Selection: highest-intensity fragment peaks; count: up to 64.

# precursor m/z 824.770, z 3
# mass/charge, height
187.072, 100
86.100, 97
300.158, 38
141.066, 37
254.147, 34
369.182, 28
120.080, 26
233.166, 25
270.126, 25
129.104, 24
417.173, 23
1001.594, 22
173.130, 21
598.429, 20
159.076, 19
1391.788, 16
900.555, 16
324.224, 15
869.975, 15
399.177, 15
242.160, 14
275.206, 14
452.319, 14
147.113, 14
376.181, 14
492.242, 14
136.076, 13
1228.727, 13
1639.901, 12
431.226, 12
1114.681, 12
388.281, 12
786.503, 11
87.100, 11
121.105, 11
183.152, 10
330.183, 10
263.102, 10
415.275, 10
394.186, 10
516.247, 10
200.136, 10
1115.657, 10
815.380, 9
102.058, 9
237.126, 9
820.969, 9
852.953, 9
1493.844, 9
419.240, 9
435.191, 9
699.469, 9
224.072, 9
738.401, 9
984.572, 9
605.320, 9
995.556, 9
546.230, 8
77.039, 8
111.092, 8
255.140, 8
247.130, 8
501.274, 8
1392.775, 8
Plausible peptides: {"GELFDATVFTYNITNSTPLLKK": "99%"}
Mods: none; Calculated mass: 2471.2948 Da; Explained intensity: 48%; Backbone bonds with an ion: 15 of 21; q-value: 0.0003; Observed mass: 2471.288 Da; Order not fixed by the main ion series: G1-E2, F4-T7, F9-T10, P18-L19
Matched peaks:
m/z 102.058: immonium E
m/z 120.080: immonium F
m/z 129.104: y1-H2O
m/z 136.076: immonium Y
m/z 147.113: y1
m/z 159.076: a2
m/z 187.072: b2
m/z 275.206: y2
m/z 300.158: b3
m/z 324.224: int. PLL
m/z 376.181: int. LFD
m/z 388.281: y3
m/z 435.191: int. FDAT
m/z 452.319: int. PLLK
m/z 492.242: int. TYNI
m/z 598.429: y5
m/z 699.469: y6
m/z 738.401: y13-NH3²⁺
m/z 786.503: y7
m/z 815.380: b8-H2O
m/z 869.975: y15²⁺
m/z 900.555: y8
m/z 984.572: y9-NH3
m/z 1001.594: y9
m/z 1114.681: y10
m/z 1228.727: y11
m/z 1391.788: y12
m/z 1392.775: y12+i
m/z 1639.901: y14

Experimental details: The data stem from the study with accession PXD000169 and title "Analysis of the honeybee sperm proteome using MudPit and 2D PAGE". Sample from Apis mellifera. Recorded for this sample: material: sperm; time: adult male, 2-3 weeks after emergence; method: MudPIT, strong cation exchange then C18, Agilent QTOF. Proteins were digested with trypsin.